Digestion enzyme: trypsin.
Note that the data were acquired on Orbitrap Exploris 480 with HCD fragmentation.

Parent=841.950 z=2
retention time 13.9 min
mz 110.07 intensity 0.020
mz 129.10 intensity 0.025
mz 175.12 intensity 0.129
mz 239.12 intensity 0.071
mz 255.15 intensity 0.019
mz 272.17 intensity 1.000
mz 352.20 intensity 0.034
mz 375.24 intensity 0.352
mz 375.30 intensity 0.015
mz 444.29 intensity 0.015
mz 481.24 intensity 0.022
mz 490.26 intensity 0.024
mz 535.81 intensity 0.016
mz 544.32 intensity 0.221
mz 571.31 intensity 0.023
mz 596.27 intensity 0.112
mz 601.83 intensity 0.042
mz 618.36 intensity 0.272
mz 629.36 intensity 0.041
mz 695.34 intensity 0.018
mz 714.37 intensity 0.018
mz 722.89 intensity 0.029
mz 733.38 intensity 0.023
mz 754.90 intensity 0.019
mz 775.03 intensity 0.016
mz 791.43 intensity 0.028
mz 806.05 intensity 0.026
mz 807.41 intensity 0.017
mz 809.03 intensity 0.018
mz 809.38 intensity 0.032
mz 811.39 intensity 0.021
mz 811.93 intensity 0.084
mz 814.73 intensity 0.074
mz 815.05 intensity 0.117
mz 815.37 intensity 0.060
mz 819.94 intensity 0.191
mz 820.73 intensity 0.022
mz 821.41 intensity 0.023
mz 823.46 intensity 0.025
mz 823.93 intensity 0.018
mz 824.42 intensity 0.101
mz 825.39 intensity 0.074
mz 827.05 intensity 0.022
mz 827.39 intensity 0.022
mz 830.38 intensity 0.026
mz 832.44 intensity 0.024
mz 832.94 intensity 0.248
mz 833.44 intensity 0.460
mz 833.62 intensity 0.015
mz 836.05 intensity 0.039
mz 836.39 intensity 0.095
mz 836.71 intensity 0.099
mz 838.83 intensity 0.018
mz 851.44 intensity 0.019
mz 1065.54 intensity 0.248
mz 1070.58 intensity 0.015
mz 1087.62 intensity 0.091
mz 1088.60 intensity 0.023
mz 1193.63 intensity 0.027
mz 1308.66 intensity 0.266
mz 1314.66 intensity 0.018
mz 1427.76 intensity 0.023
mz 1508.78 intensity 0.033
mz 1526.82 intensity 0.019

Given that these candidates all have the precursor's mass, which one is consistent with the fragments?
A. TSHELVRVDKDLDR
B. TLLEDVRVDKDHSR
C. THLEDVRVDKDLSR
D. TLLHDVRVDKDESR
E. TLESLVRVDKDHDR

Option C: THLEDVRVDKDLSR. Ion matches (b and y): 4 for A, 4 for B, 21 for C, 4 for D and 4 for E.

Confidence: 99%
Fragment assignments: Imm-H 110.07, y1 175.12, b2 239.12, b3 352.20, y3 375.24, b4 481.24, y4 490.26, y9-NH3²⁺ 535.81, y9²⁺ 544.32, b5 596.27, y10²⁺ 601.83, y5 618.36, b6 695.34, y12-NH3²⁺ 714.37, y12²⁺ 722.89, y6 733.38, b13²⁺ 754.90, y13²⁺ 791.43, precursor-H2O²⁺ 832.94, precursor-NH3²⁺ 833.44, b7 851.44, b9 1065.54, y9 1087.62, b10 1193.63, b11 1308.66, y11-NH3 1314.66, y12-NH3 1427.76, b13 1508.78